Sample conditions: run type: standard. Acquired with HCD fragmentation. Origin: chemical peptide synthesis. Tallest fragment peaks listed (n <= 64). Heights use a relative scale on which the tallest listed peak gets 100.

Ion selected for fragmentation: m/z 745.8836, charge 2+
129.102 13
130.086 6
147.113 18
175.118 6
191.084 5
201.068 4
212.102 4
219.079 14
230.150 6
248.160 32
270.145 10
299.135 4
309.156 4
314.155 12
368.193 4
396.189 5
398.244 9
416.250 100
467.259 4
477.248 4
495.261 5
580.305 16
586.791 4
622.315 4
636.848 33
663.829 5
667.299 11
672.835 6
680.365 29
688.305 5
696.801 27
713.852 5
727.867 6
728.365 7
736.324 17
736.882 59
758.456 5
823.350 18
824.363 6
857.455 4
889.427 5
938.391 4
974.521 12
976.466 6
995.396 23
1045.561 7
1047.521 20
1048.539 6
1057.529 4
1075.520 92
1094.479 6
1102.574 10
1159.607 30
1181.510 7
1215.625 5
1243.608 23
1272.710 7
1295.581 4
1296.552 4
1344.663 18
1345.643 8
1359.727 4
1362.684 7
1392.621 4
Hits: {"MSLGGASERSVPATK": "confident, 99%"}
Chemical formula: C61H107N19O22S | Theoretical neutral mass: 1489.7559 Da | Mass error: -2.2 ppm | Bonds covered: 13 of 14 | Measured neutral mass: 1489.753 Da | Order not fixed by the main ion series: S7-E8
Fragment matches:
| m/z | ion |
|---|---|
| 416.250 | y_4 |
| 1075.520 | b_11 |
| 736.882 | p-H2O 2+ |
| 636.848 | y_13 2+ |
| 248.160 | y_2 |
| 1159.607 | y_12 |
| 680.365 | y_14 2+ |
| 1243.608 | b_13 |
| 1047.521 | a_11 |
| 1344.663 | b_14 |
| 147.113 | y_1 |
| 580.305 | y_12 2+ |
| 219.079 | b_2 |
| 129.102 | y_1-H2O |
| 314.155 | b_3-H2O |
| 974.521 | y_9 |
| 270.145 | PAT internal |
| 1102.574 | y_11 |
| 398.244 | y_4-H2O |
| 1272.710 | y_13 |
| 1045.561 | y_10 |
| 130.086 | y_1-NH3 |
| 230.150 | y_2-H2O |
| 976.466 | b_10 |
| 672.835 | b_14 2+ |
| 191.084 | a_2 |
| 758.456 | y_7 |
| 663.829 | b_14-H2O 2+ |
| 889.427 | b_9 |
| 622.315 | b_13 2+ |
| 201.068 | b_2-H2O |
| 586.791 | b_12 2+ |
| 1359.727 | y_14 |
| 1057.529 | b_11-H2O |